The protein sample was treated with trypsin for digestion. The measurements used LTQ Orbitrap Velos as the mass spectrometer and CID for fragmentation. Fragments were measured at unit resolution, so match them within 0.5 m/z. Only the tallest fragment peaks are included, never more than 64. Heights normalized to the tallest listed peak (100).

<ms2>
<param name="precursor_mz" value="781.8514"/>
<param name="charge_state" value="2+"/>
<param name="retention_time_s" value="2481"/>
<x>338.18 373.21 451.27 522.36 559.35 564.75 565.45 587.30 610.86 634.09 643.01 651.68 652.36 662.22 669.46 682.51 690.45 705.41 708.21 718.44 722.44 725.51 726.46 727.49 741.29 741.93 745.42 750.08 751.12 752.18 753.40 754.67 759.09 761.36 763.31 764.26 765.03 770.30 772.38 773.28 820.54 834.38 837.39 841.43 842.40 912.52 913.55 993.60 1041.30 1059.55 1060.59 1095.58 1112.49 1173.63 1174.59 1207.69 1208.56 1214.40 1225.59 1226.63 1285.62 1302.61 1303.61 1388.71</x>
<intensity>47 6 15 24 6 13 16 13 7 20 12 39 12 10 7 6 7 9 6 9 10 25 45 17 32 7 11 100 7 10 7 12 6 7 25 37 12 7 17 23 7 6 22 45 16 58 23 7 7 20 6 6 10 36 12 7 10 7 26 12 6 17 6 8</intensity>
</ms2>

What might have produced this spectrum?
  LFENM[Oxidation]ADGM[Oxidation]AIYR | 0.99

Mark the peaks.
338.18 = y2, 451.27 = y3, 522.36 = y4, 669.46 = y5, 726.46 = y6, 841.43 = y7, 912.52 = y8, 1059.55 = y9, 1173.63 = y10, 587.30 = y10 2+, 1302.61 = y11, 651.68 = y11 2+, 725.51 = y12 2+, 722.44 = b6, 837.39 = b7, 1112.49 = b10, 1225.59 = b11, 1388.71 = b12, 1285.62 = y11-NH3, 643.01 = y11-H2O 2+, 373.21 = b3-NH3, 705.41 = b6-NH3, 1095.58 = b10-NH3, 1207.69 = b11-H2O, 1208.56 = b11-NH3, 727.49 = y6 isotope, 842.40 = y7 isotope, 913.55 = y8 isotope, 1060.59 = y9 isotope, 1174.59 = y10 isotope, 1226.63 = b11 isotope, 1303.61 = y11 isotope

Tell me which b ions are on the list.
b6, b7, b10, b11 and b12.